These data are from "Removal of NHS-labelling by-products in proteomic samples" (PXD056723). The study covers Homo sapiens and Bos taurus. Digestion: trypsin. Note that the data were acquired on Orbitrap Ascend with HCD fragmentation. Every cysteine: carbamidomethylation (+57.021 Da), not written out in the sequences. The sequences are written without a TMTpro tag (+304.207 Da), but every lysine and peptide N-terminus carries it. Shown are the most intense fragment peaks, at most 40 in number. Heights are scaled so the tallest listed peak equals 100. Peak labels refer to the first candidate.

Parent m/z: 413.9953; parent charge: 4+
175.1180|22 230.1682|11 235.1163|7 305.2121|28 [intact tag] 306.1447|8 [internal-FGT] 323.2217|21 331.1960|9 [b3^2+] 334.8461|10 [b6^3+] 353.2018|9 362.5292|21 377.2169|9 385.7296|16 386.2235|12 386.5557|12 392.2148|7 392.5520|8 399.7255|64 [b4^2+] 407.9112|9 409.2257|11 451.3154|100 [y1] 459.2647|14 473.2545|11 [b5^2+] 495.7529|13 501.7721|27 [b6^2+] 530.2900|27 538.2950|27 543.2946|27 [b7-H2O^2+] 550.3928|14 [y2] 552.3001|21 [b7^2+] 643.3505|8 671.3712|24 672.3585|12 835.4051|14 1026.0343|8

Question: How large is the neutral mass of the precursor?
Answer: That works out to 1651.952 Da: (m/z − 1.00728) × 4.

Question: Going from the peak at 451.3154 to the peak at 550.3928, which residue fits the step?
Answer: The residue matching the gap of 99.0774 is valine (V), residue mass 99.0684.

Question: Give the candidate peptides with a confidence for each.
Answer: AREHFGTVK 98%